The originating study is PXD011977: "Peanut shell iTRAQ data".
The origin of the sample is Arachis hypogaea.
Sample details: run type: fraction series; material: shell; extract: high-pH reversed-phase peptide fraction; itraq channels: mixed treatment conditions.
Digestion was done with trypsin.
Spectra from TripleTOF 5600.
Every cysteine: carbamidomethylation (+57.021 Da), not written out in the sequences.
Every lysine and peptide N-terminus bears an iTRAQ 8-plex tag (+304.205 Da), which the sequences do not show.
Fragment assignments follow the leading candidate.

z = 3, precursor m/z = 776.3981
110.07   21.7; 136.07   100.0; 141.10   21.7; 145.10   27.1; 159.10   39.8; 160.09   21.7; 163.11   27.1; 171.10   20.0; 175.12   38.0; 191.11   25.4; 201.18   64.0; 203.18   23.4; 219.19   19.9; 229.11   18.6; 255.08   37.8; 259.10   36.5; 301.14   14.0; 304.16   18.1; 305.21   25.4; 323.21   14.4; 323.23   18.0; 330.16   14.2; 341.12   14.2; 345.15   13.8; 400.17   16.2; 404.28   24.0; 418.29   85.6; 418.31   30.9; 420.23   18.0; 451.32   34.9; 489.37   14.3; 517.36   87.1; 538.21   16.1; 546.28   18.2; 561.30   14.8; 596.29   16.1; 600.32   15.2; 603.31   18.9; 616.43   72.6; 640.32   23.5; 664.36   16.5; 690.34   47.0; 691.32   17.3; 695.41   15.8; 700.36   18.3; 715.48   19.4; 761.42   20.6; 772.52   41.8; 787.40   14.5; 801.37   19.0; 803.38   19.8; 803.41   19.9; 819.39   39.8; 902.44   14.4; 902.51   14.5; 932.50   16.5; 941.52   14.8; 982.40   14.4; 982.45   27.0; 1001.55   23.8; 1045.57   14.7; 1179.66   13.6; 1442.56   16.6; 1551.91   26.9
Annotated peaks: 175.12 y1; 546.28 y4; 603.31 y5; 690.34 y6; 819.39 y7; 982.45 y8; 1442.56 y12; 517.36 b2; 616.43 b3; 772.52 b5; 801.37 y7-H2O; 489.37 a2; 136.07 imm. Y; 305.21 intact tag
Proposed peptide: IVVVGIDESEYESGNWAR
Confidence: 98%
Mods: only the fixed ones
Chemical formula: C96[13C]7H159N26[15N]O34
Calculated monoisotopic mass: 2326.1748 Da
Explained intensity: 34%
Backbone bonds with an ion: 10 of 17